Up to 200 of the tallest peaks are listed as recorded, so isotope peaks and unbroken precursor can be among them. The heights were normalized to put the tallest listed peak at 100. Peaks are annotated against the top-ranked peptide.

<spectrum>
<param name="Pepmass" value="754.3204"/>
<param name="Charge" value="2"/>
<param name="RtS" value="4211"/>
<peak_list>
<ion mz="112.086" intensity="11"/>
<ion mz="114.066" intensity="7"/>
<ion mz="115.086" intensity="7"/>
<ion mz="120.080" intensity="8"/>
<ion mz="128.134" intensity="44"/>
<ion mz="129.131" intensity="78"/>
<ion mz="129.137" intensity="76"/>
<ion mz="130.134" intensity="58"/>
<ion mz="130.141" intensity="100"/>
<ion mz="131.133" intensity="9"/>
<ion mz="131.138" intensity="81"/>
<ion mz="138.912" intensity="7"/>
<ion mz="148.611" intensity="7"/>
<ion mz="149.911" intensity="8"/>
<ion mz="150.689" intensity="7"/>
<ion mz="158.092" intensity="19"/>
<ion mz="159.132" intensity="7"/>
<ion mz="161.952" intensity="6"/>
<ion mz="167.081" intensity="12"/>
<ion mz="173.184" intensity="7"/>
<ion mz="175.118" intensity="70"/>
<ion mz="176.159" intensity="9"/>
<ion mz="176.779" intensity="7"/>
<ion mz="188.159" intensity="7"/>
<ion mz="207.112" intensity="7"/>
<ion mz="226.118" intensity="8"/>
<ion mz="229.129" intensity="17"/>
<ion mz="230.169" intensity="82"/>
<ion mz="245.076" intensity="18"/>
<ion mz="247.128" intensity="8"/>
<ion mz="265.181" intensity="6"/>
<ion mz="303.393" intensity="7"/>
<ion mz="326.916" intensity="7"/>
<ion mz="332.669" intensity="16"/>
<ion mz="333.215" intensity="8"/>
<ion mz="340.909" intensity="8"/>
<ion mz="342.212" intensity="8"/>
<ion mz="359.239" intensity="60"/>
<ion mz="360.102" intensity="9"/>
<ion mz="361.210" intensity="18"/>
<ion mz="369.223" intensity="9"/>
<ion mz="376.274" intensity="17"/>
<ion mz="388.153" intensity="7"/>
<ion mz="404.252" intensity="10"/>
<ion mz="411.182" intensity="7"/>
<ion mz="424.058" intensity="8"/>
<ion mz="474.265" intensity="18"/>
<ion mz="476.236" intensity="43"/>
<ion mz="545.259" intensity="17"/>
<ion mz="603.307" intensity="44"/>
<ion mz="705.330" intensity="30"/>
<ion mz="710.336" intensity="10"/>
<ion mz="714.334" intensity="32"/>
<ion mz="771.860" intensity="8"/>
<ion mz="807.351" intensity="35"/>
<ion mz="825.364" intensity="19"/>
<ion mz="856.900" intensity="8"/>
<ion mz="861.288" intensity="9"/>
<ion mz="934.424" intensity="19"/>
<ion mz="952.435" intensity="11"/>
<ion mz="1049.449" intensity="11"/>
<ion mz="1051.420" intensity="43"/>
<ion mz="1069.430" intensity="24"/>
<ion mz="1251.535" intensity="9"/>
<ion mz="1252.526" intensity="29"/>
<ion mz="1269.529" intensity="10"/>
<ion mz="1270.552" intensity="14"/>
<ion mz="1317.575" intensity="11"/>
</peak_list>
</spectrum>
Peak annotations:
175.118: y1
359.239: y3
474.265: y4
603.307: y5
361.210: b1
476.236: b2
158.092: y1-NH3
229.129: y2-NH3
342.212: y3-NH3
934.424: y8-H3PO4
1049.449: y9-H3PO4
545.259: b3-H3PO4
807.351: b5-H3PO4
1051.420: b7-H3PO4
333.215: a1
705.330: precursor-H3PO4 2+
245.076: int(DE)
360.102: int(DED)
112.086: imm. R-NH3
120.080: imm. F
230.169: whole tag
128.134: tag reporter
129.131: tag reporter
129.137: tag reporter
130.134: tag reporter
130.141: tag reporter
131.133: tag reporter
131.138: tag reporter
First choice: (tmt)-MDS(ph)FDEDLAR
Match confidence: 0.99
Mods: a TMT 6/10/11-plex tag on the N-terminus and phosphorylation on S3
Monoisotopic mass: 1506.6265 Da
Explained intensity: 71%
Cleavages seen: 6 of 9
Species: Homo sapiens
Measured neutral mass: 1506.626 Da
Residues whose order the peaks leave open: S3-D5, L8-A9

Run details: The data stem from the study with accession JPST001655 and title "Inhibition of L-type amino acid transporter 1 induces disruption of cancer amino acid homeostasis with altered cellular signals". The specimen is from Homo sapiens. The digest was prepared with trypsin. MS used: Q Exactive.